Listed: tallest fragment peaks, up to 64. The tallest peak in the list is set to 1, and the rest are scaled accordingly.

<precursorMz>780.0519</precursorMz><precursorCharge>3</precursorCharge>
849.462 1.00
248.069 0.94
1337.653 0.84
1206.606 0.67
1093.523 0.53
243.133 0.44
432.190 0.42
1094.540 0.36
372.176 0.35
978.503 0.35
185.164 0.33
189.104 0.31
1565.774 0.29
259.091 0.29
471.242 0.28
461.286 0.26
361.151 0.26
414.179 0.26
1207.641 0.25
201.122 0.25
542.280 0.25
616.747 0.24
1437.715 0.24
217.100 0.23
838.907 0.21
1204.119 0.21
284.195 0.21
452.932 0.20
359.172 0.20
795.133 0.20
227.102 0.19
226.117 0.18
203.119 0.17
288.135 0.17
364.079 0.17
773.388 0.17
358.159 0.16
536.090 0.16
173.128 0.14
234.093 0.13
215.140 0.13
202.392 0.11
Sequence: SGCLAVIEEVMLDEPQYWKK
Match confidence: firm
PTMs: none
Molecular formula: C105H164N24O32S2
Precursor error: -2.0 ppm
Source protein: D-tagatose-1,6-bisphosphate aldolase subunit GatZ (gatZ, Q8X7H4)
Position in protein: 309-328
Neutral mass: 2337.134 Da
Residues whose order the peaks leave open: S1-C3, V6-E8, E9-V10, P15-Y17, W18-K20
Identified fragments:
mz,ion
461.29,y3
849.46,y6
978.50,y7
1093.52,y8
1206.61,y9
1337.65,y10
1565.77,y12
248.07,b3
361.15,b4
432.19,b5
773.39,b8
838.91,y13-H2O(2+)
414.18,b5-H2O
189.10,internal CL-CO
215.14,internal IE-CO
217.10,internal CL
226.12,internal PQ
227.10,internal EP
243.13,internal IE
259.09,internal EE
284.20,internal LAV
288.14,internal CLA
358.16,internal EEV
372.18,internal IEE
471.24,internal VIEE

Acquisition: The sample derives from Escherichia coli. Experimental condition: material: purified recombinant LACTB protein solution; genotype: wild-type LACTB. The proteins were cleaved with trypsin. The measurements used Q Exactive as the mass spectrometer and HCD for fragmentation.